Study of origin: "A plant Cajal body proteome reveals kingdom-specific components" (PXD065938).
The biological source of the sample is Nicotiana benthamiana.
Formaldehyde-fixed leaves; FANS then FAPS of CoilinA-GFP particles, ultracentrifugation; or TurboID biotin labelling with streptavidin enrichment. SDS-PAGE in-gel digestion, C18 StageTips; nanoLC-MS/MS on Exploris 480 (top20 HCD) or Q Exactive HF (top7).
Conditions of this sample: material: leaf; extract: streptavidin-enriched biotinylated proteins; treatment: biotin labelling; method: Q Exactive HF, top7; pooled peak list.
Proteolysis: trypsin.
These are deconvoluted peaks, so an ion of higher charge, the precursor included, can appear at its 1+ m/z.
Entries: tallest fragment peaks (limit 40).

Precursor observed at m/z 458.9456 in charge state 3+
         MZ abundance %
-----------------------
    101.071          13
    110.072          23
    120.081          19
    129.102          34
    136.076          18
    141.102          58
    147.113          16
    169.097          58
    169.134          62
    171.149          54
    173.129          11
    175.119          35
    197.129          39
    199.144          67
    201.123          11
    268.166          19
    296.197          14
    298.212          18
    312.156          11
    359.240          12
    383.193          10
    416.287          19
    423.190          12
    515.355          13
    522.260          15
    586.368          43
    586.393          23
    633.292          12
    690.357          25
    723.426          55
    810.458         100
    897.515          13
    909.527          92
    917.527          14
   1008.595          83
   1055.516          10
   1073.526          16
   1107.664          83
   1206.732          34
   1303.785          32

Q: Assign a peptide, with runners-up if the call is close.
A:
1) APVVVVSHQAVLR (98%)

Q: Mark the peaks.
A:
imm Q 101.071
imm H 110.072
a2 141.102
b2 169.097
internal PV-CO 169.134
internal VV-CO 171.149
y1 175.119
internal PV 197.129
internal VV 199.144
b3 268.166
internal PVV 296.197
internal VVV 298.212
y5 586.368
y6 723.426
y7 810.458
y8 909.527
b9 917.527
y9 1008.595
y10 1107.664
y11 1206.732
y12 1303.785

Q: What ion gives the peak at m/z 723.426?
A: The peak at m/z 723.426 is assigned to y6, which represents the last 6 residues (HQAVLR), charge 1+.

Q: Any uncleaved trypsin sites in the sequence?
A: None present.